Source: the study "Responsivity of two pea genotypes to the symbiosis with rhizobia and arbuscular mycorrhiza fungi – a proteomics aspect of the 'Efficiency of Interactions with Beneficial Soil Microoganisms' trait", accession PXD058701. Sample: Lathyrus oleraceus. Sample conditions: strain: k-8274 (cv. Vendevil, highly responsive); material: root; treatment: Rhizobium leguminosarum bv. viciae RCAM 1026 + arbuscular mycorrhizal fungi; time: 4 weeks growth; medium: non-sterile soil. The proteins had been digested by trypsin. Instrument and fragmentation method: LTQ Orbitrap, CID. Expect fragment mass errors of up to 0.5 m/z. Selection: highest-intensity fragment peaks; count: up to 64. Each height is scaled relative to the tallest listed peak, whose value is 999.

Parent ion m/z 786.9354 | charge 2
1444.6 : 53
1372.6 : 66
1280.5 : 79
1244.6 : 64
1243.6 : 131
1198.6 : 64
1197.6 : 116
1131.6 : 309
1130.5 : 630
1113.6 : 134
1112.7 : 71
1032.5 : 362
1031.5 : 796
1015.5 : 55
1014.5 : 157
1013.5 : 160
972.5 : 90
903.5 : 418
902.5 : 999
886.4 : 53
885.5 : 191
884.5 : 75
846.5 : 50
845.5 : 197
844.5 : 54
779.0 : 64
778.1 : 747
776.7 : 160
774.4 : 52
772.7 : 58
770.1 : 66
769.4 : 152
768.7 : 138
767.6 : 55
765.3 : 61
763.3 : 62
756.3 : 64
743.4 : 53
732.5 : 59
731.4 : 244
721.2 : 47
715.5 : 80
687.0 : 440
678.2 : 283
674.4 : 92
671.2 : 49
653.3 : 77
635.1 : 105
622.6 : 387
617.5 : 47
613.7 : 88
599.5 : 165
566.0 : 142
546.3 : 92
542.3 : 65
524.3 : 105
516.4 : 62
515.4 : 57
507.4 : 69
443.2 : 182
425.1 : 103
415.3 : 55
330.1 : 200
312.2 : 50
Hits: {"SIEIVEGNGGAGTIKK": "99%"}
Modified residues: none
Formula: C67H117N19O24
Error: +2.8 ppm
Explained intensity: 77%
Bond coverage: 11 of 15
Precursor neutral mass: 1571.856 Da
Residues whose order the peaks leave open: G12-K16
Annotated peaks:
1444.6 : 53 (n/a)
1372.6 : 66 (y14)
1280.5 : 79 (b14-H2O)
1244.6 : 64 (y13 M+1)
1243.6 : 131 (y13)
1198.6 : 64 (n/a)
1197.6 : 116 (n/a)
1131.6 : 309 (y12 M+1)
1130.5 : 630 (y12)
1113.6 : 134 (y12-NH3)
1112.7 : 71 (y12-H2O)
1032.5 : 362 (y11 M+1)
1031.5 : 796 (y11)
1015.5 : 55 (n/a)
1014.5 : 157 (n/a)
1013.5 : 160 (y11-H2O)
972.5 : 90 (n/a)
903.5 : 418 (y10 M+1)
902.5 : 999 (y10)
886.4 : 53 (y10-NH3 M+1)
885.5 : 191 (y10-NH3)
884.5 : 75 (y10-H2O)
846.5 : 50 (y9 M+1)
845.5 : 197 (y9)
844.5 : 54 (n/a)
779.0 : 64 (n/a)
778.1 : 747 (parent-H2O++)
776.7 : 160 (n/a)
774.4 : 52 (n/a)
772.7 : 58 (n/a)
770.1 : 66 (n/a)
769.4 : 152 (n/a)
768.7 : 138 (n/a)
767.6 : 55 (n/a)
765.3 : 61 (n/a)
763.3 : 62 (n/a)
756.3 : 64 (n/a)
743.4 : 53 (y15++)
732.5 : 59 (y8 M+1)
731.4 : 244 (y8)
721.2 : 47 (n/a)
715.5 : 80 (n/a)
687.0 : 440 (y14++)
678.2 : 283 (n/a)
674.4 : 92 (y7)
671.2 : 49 (b6)
653.3 : 77 (b6-H2O)
635.1 : 105 (n/a)
622.6 : 387 (y13++)
617.5 : 47 (y6)
613.7 : 88 (n/a)
599.5 : 165 (n/a)
566.0 : 142 (y12++)
546.3 : 92 (y5)
542.3 : 65 (b5)
524.3 : 105 (b5-H2O)
516.4 : 62 (y11++)
515.4 : 57 (n/a)
507.4 : 69 (n/a)
443.2 : 182 (b4)
425.1 : 103 (b4-H2O)
415.3 : 55 (a4)
330.1 : 200 (b3)
312.2 : 50 (b3-H2O)